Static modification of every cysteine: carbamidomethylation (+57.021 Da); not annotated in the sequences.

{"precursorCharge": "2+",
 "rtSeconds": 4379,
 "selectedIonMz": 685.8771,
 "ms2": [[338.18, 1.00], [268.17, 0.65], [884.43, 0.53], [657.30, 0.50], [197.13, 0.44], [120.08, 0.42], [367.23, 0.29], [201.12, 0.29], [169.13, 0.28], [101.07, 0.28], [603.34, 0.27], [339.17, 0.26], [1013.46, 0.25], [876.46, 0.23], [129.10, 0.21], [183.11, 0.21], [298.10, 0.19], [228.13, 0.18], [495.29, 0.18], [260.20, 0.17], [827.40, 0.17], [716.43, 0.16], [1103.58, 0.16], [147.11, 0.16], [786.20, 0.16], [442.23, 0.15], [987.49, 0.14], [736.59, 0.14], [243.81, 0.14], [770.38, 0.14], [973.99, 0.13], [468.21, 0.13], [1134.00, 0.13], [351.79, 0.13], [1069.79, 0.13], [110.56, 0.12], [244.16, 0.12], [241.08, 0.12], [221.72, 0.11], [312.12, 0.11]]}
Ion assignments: b3 268.17, b4 367.23, imm. Q 101.07, y7 876.46, y1-H2O 129.10, b5 495.29, y9 1103.58, y1 147.11, y8-NH3 987.49
Proposed sequence: GPIVQRAMELEK (prob. 90%)
Explained intensity: 24%; Bond coverage: 4 of 11; Neutral mass: 1369.740 Da; Residues the ladder does not order: G1-I3, R6-E11
Probably co-isolated: EVQEGGLGFDYR/2 at m/z 685.32, with y2 338.18, y5 657.30, y6 770.38, y7 827.40, y8 884.43, y9 1013.46

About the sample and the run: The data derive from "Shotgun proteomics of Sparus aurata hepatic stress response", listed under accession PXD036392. Species: Sparus aurata. Protein digestion was performed with trypsin. Instrument | Q Exactive.